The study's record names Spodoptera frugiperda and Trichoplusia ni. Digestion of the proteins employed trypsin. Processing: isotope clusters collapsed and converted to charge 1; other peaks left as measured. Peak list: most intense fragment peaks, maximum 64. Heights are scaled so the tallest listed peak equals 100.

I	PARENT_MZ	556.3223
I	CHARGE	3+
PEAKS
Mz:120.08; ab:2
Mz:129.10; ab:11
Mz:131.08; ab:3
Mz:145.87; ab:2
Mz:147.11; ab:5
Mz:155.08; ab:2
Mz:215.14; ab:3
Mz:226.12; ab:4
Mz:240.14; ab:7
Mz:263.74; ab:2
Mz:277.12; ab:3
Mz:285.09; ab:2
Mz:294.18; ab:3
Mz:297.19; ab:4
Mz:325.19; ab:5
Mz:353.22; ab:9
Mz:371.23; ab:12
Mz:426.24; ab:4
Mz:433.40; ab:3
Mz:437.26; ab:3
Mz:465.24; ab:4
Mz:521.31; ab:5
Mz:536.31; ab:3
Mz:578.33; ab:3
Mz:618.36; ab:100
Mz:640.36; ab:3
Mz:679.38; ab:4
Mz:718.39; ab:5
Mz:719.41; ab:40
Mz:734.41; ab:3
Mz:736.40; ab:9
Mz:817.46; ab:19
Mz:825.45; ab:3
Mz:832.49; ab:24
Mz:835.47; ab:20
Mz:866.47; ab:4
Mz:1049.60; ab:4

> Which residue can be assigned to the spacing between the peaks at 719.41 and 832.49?
The peaks are 113.08 apart, matching leucine or isoleucine (L/I) with residue mass 113.08.

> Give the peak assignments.
120.08: Imm-F
129.10: y_1-H2O
147.11: y_1
155.08: int. PG
215.14: int. LT
226.12: int. PGA
240.14: b_2-H2O
294.18: y_2
325.19: int. PGAV
353.22: b_3-H2O
371.23: b_3
465.24: int. PGPGGV
521.31: y_5
618.36: y_6
640.36: y_14-NH3²⁺
679.38: b_7
718.39: b_8-H2O
719.41: y_7
736.40: b_8
817.46: b_9-H2O
832.49: y_8
835.47: b_9
1049.60: b_11

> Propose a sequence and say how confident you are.
* EKLPGPGGVLTPGAVFK, 99%

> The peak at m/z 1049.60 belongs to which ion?
The signal at m/z 1049.60 corresponds to b_11, namely the first 11 residues (EKLPGPGGVLT), charge 1+.

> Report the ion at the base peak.
mz=618.36; ion=y_6; description=the last 6 residues (PGAVFK), charge 1+